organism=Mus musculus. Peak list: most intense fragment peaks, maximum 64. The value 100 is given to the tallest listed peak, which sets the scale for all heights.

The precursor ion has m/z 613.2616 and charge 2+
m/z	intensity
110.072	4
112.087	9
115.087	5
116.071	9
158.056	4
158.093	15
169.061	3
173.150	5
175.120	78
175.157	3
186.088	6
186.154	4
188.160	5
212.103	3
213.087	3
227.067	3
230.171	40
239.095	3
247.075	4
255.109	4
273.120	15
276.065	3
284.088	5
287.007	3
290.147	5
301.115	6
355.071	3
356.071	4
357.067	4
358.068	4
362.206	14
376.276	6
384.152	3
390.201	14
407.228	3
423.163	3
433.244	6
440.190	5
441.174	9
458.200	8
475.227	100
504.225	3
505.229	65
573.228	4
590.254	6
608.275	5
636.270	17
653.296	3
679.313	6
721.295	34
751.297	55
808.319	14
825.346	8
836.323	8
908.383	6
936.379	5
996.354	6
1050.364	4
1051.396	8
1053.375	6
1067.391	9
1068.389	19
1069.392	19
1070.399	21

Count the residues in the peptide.
It contains 8 residues.

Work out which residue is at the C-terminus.
Arginine [R].

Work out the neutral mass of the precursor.
Take the m/z, subtract 1.00728, multiply what remains by 2, and you get 1224.509 Da.

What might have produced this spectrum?
(tmt)-C(cam)DMDGQN(deam)R [confident]

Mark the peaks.
175.12 is y1, 290.15 is y2, 475.23 is y4, 590.25 is y5, 721.30 is y6, 836.32 is y7, 390.20 is b1, 505.23 is b2, 636.27 is b3, 751.30 is b4, 808.32 is b5, 936.38 is b6, 1051.40 is b7, 158.09 is y1-17, 273.12 is y2-17, 458.20 is y4-17, 573.23 is y5-17, 362.21 is a1, 608.28 is a3, 908.38 is a6, 186.09 is int GQ, 247.08 is int DM, 301.12 is int DGQ, 112.09 is immonium R-17, 230.17 is intact tag

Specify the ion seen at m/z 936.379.
At m/z 936.379 the ion is b6, which denotes the first 6 residues (CDMDGQ), charge 1+.

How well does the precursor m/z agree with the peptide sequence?
m/z calculated: 613.2606. Resulting error: +1.7 ppm.